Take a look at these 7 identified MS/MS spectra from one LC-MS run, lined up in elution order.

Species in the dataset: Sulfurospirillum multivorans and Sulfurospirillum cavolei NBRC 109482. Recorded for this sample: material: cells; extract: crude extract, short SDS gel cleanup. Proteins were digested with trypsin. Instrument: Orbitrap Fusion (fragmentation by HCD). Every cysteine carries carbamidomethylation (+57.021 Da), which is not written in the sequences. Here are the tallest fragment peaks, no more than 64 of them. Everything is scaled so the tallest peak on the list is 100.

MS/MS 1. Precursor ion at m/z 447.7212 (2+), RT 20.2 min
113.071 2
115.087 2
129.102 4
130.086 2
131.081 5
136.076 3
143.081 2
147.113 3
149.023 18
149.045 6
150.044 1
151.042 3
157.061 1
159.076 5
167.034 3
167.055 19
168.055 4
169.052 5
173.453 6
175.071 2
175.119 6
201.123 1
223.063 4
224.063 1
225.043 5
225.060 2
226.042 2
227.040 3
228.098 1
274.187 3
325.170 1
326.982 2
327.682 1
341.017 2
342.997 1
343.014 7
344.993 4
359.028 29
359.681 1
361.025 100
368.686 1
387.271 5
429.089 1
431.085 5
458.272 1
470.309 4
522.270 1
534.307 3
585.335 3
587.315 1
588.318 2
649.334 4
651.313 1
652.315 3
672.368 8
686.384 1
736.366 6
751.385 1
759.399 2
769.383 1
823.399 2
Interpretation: ASSDM[Oxidation]IVR
Posterior probability: 90%
Not ruled out: n/a
Modifications: oxidation on M5 | Precursor error: +0.2 ppm
Identified fragments:
113.071 2 unassigned
115.087 2 unassigned
129.102 4 unassigned
130.086 2 unassigned
131.081 5 a2
136.076 3 unassigned
143.081 2 unassigned
147.113 3 unassigned
149.023 18 unassigned
149.045 6 unassigned
150.044 1 unassigned
151.042 3 unassigned
157.061 1 unassigned
159.076 5 b2
167.034 3 unassigned
167.055 19 unassigned
168.055 4 unassigned
169.052 5 unassigned
173.453 6 unassigned
175.071 2 unassigned
175.119 6 y1
201.123 1 unassigned
223.063 4 unassigned
224.063 1 unassigned
225.043 5 unassigned
225.060 2 unassigned
226.042 2 unassigned
227.040 3 unassigned
228.098 1 b3-H2O
274.187 3 y2
325.170 1 y5^2
326.982 2 unassigned
327.682 1 unassigned
341.017 2 unassigned
342.997 1 unassigned
343.014 7 unassigned
344.993 4 unassigned
359.028 29 unassigned
359.681 1 y6-H2O^2
361.025 100 unassigned
368.686 1 y6^2
387.271 5 y3
429.089 1 unassigned
431.085 5 unassigned
458.272 1 unassigned
470.309 4 y4-CH4SO
522.270 1 unassigned
534.307 3 y4
585.335 3 y5-CH4SO
587.315 1 unassigned
588.318 2 unassigned
649.334 4 y5
651.313 1 unassigned
652.315 3 unassigned
672.368 8 y6-CH4SO
686.384 1 unassigned
736.366 6 y6
751.385 1 unassigned
759.399 2 y7-CH4SO
769.383 1 unassigned
823.399 2 y7

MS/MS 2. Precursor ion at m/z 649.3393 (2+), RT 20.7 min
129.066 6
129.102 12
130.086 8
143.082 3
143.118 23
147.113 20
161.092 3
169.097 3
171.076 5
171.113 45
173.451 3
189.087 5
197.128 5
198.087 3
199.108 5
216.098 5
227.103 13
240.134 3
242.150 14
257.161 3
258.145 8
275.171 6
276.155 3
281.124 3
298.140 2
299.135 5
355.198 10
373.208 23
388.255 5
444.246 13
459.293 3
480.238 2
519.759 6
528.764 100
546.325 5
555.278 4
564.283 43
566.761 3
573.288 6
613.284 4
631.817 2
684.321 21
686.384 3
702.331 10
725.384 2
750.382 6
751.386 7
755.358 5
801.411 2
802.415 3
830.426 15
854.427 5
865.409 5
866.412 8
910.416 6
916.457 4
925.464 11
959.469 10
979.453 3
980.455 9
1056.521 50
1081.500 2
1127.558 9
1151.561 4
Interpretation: GLAPEKEEAPEK
Posterior probability: 90%
Not ruled out: n/a
Modifications: none | Precursor error: +6.1 ppm
Identified fragments:
129.066 6 unassigned
129.102 12 y1-H2O
130.086 8 y1-NH3
143.082 3 unassigned
143.118 23 a2
147.113 20 y1
161.092 3 unassigned
169.097 3 AP internal
171.076 5 unassigned
171.113 45 b2
173.451 3 unassigned
189.087 5 unassigned
197.128 5 unassigned
198.087 3 unassigned
199.108 5 PE-CO internal
216.098 5 unassigned
227.103 13 PE internal
240.134 3 unassigned
242.150 14 b3
257.161 3 unassigned
258.145 8 y2-H2O
275.171 6 unassigned
276.155 3 y2
281.124 3 unassigned
298.140 2 APE internal
299.135 5 unassigned
355.198 10 y3-H2O
373.208 23 y3
388.255 5 unassigned
444.246 13 y4
459.293 3 unassigned
480.238 2 y8^2
519.759 6 y9-H2O^2
528.764 100 y9^2
546.325 5 unassigned
555.278 4 y5-H2O
564.283 43 y10^2
566.761 3 unassigned
573.288 6 y5
613.284 4 PEKEE internal
631.817 2 unassigned
684.321 21 y6-H2O
686.384 3 unassigned
702.331 10 y6
725.384 2 b7
750.382 6 unassigned
751.386 7 unassigned
755.358 5 unassigned
801.411 2 unassigned
802.415 3 unassigned
830.426 15 y7
854.427 5 b8
865.409 5 unassigned
866.412 8 unassigned
910.416 6 unassigned
916.457 4 unassigned
925.464 11 b9
959.469 10 y8
979.453 3 unassigned
980.455 9 unassigned
1056.521 50 y9
1081.500 2 unassigned
1127.558 9 y10
1151.561 4 b11
Probably co-isolated: GASTNDGM[Oxidation]SALQK [z=2] - 129.066 b2; 216.098 b3; 275.171 y2; 388.255 y3; 459.293 y4; 546.325 y5; 750.382 y7; 865.409 y8; 979.453 y9

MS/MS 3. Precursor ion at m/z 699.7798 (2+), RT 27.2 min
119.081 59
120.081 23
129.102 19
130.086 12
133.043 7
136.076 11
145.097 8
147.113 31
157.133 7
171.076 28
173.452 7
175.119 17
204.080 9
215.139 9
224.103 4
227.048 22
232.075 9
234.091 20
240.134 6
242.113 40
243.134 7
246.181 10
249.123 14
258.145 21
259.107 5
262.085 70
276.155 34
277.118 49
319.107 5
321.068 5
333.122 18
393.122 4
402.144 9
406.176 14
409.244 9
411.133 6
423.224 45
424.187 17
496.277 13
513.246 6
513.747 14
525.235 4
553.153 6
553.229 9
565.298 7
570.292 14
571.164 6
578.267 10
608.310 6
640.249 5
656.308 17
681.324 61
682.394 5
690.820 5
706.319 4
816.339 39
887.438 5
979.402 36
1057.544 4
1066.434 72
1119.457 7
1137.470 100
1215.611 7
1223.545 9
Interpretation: TCASYCCSYVK
Posterior probability: 99%
Not ruled out: n/a
Modifications: only the fixed ones | Precursor error: +2.6 ppm
Identified fragments:
119.081 59 unassigned
120.081 23 unassigned
129.102 19 y1-H2O
130.086 12 y1-NH3
133.043 7 imm C(cam)
136.076 11 imm Y
145.097 8 unassigned
147.113 31 y1
157.133 7 unassigned
171.076 28 unassigned
173.452 7 unassigned
175.119 17 unassigned
204.080 9 CA-CO internal
215.139 9 unassigned
224.103 4 unassigned
227.048 22 unassigned
232.075 9 CA internal
234.091 20 a2
240.134 6 unassigned
242.113 40 unassigned
243.134 7 unassigned
246.181 10 y2
249.123 14 unassigned
258.145 21 unassigned
259.107 5 unassigned
262.085 70 b2
276.155 34 unassigned
277.118 49 unassigned
319.107 5 CAS internal
321.068 5 CC internal
333.122 18 b3
393.122 4 SYC-H2O internal
402.144 9 b4-H2O
406.176 14 unassigned
409.244 9 y3
411.133 6 SYC internal
423.224 45 unassigned
424.187 17 unassigned
496.277 13 y4
513.246 6 unassigned
513.747 14 unassigned
525.235 4 unassigned
553.153 6 unassigned
553.229 9 unassigned
565.298 7 unassigned
570.292 14 unassigned
571.164 6 SYCC internal
578.267 10 unassigned
608.310 6 unassigned
640.249 5 y10-H2O^2
656.308 17 y5
681.324 61 unassigned
682.394 5 unassigned
690.820 5 unassigned
706.319 4 unassigned
816.339 39 y6
887.438 5 unassigned
979.402 36 y7
1057.544 4 unassigned
1066.434 72 y8
1119.457 7 y9-H2O
1137.470 100 y9
1215.611 7 unassigned
1223.545 9 unassigned

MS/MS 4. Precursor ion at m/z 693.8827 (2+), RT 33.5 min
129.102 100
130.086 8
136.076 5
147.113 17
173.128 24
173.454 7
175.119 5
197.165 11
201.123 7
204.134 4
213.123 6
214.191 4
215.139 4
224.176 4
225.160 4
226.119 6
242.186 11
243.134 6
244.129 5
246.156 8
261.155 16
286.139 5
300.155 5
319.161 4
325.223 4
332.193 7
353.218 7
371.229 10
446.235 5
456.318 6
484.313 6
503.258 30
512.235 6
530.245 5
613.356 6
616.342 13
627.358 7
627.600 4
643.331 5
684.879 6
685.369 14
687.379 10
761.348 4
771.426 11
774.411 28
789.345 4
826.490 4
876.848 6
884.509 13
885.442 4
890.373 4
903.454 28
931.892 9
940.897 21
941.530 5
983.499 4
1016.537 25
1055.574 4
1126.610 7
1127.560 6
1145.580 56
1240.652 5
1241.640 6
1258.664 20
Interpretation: KIELESAIGNANK
Posterior probability: 99%
Not ruled out: n/a
Modifications: none | Precursor error: -0.4 ppm
Identified fragments:
129.102 100 y1-H2O
130.086 8 y1-NH3
136.076 5 unassigned
147.113 17 y1
173.128 24 unassigned
173.454 7 unassigned
175.119 5 unassigned
197.165 11 unassigned
201.123 7 unassigned
204.134 4 unassigned
213.123 6 unassigned
214.191 4 a2
215.139 4 IE-CO internal
224.176 4 b2-H2O
225.160 4 b2-NH3
226.119 6 unassigned
242.186 11 b2
243.134 6 IE internal
244.129 5 y2-NH3
246.156 8 unassigned
261.155 16 y2
286.139 5 unassigned
300.155 5 unassigned
319.161 4 unassigned
325.223 4 unassigned
332.193 7 y3
353.218 7 b3-H2O
371.229 10 b3
446.235 5 y4
456.318 6 a4
484.313 6 b4
503.258 30 y5
512.235 6 unassigned
530.245 5 unassigned
613.356 6 b5
616.342 13 y6
627.358 7 unassigned
627.600 4 unassigned
643.331 5 unassigned
684.879 6 precursor-H2O^2
685.369 14 precursor-NH3^2
687.379 10 y7
761.348 4 unassigned
771.426 11 b7
774.411 28 y8
789.345 4 unassigned
826.490 4 unassigned
876.848 6 unassigned
884.509 13 b8
885.442 4 y9-H2O
890.373 4 unassigned
903.454 28 y9
931.892 9 unassigned
940.897 21 unassigned
941.530 5 b9
983.499 4 unassigned
1016.537 25 y10
1055.574 4 b10
1126.610 7 b11
1127.560 6 y11-H2O
1145.580 56 y11
1240.652 5 b12
1241.640 6 y12-NH3
1258.664 20 y12

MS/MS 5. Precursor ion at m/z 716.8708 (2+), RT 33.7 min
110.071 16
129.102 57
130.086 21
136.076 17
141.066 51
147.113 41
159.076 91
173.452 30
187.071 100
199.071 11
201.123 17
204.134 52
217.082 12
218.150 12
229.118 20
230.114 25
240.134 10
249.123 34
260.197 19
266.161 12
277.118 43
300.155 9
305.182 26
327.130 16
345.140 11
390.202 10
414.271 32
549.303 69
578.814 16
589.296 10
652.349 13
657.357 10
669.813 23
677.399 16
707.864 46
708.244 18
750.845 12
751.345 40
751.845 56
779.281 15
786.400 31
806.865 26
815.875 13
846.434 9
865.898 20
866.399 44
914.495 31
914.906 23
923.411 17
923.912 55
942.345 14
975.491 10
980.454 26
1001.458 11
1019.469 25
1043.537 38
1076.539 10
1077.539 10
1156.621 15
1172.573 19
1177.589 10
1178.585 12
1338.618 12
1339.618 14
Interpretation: EFIEKEENPIGK
Posterior probability: 99%
Not ruled out: n/a
Modifications: none | Precursor error: +1.7 ppm
Identified fragments:
110.071 16 unassigned
129.102 57 y1-H2O
130.086 21 y1-NH3
136.076 17 unassigned
141.066 51 unassigned
147.113 41 y1
159.076 91 unassigned
173.452 30 unassigned
187.071 100 unassigned
199.071 11 unassigned
201.123 17 unassigned
204.134 52 y2
217.082 12 unassigned
218.150 12 unassigned
229.118 20 unassigned
230.114 25 unassigned
240.134 10 unassigned
249.123 34 a2
260.197 19 unassigned
266.161 12 unassigned
277.118 43 b2
300.155 9 unassigned
305.182 26 unassigned
327.130 16 unassigned
345.140 11 unassigned
390.202 10 b3
414.271 32 y4
549.303 69 unassigned
578.814 16 y10^2
589.296 10 unassigned
652.349 13 y11^2
657.357 10 y6
669.813 23 unassigned
677.399 16 unassigned
707.864 46 precursor-H2O^2
708.244 18 unassigned
750.845 12 unassigned
751.345 40 unassigned
751.845 56 unassigned
779.281 15 unassigned
786.400 31 y7
806.865 26 unassigned
815.875 13 unassigned
846.434 9 unassigned
865.898 20 unassigned
866.399 44 unassigned
914.495 31 y8
914.906 23 unassigned
923.411 17 unassigned
923.912 55 unassigned
942.345 14 unassigned
975.491 10 unassigned
980.454 26 unassigned
1001.458 11 b8-H2O
1019.469 25 b8
1043.537 38 y9
1076.539 10 unassigned
1077.539 10 unassigned
1156.621 15 y10
1172.573 19 unassigned
1177.589 10 unassigned
1178.585 12 unassigned
1338.618 12 unassigned
1339.618 14 unassigned

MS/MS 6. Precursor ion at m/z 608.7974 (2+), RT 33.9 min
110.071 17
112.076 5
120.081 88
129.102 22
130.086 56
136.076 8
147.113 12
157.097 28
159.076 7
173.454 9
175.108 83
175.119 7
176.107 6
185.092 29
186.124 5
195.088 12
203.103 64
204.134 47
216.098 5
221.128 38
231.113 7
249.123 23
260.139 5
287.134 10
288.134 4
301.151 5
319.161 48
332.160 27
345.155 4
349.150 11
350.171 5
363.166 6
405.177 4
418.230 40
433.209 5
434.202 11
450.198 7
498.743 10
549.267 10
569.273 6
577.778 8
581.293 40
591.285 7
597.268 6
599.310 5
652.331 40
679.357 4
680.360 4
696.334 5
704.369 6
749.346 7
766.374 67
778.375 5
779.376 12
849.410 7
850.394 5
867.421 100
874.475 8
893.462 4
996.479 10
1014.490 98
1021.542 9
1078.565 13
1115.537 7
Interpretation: TTFTNAYVDGK
Posterior probability: 99%
Not ruled out: n/a
Modifications: none | Precursor error: +2.5 ppm
Identified fragments:
110.071 17 unassigned
112.076 5 unassigned
120.081 88 imm F
129.102 22 y1-H2O
130.086 56 y1-NH3
136.076 8 imm Y
147.113 12 y1
157.097 28 unassigned
159.076 7 unassigned
173.454 9 unassigned
175.108 83 a2
175.119 7 unassigned
176.107 6 unassigned
185.092 29 b2-H2O
186.124 5 y2-H2O
195.088 12 unassigned
203.103 64 b2
204.134 47 y2
216.098 5 TN internal
221.128 38 TF-CO internal
231.113 7 TF-H2O internal
249.123 23 TF internal
260.139 5 unassigned
287.134 10 TNA internal
288.134 4 unassigned
301.151 5 y3-H2O
319.161 48 y3
332.160 27 b3-H2O
345.155 4 FTN-H2O internal
349.150 11 NAY internal
350.171 5 b3
363.166 6 FTN internal
405.177 4 unassigned
418.230 40 y4
433.209 5 b4-H2O
434.202 11 FTNA internal
450.198 7 TNAY internal
498.743 10 y9-H2O^2
549.267 10 y10-H2O^2
569.273 6 unassigned
577.778 8 unassigned
581.293 40 y5
591.285 7 unassigned
597.268 6 unassigned
599.310 5 unassigned
652.331 40 y6
679.357 4 unassigned
680.360 4 unassigned
696.334 5 unassigned
704.369 6 unassigned
749.346 7 y7-NH3
766.374 67 y7
778.375 5 unassigned
779.376 12 unassigned
849.410 7 y8-H2O
850.394 5 y8-NH3
867.421 100 y8
874.475 8 unassigned
893.462 4 unassigned
996.479 10 y9-H2O
1014.490 98 y9
1021.542 9 unassigned
1078.565 13 unassigned
1115.537 7 y10

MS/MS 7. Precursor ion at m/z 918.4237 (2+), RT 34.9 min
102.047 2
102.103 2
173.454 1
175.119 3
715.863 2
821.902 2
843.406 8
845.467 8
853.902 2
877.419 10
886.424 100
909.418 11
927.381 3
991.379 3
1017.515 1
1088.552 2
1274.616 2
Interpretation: EM[Oxidation]ERGEAGDNCGILLR
Posterior probability: 90%
Not ruled out: n/a
Modifications: oxidation on M2 | Precursor error: +1.5 ppm
Identified fragments:
102.047 2 unassigned
102.103 2 unassigned
173.454 1 unassigned
175.119 3 y1
715.863 2 y13^2
821.902 2 y15-CH4SO^2
843.406 8 unassigned
845.467 8 y7
853.902 2 y15^2
877.419 10 unassigned
886.424 100 precursor-CH4SO^2
909.418 11 precursor-H2O^2
927.381 3 b9-CH4SO
991.379 3 b9
1017.515 1 y9
1088.552 2 y10
1274.616 2 y12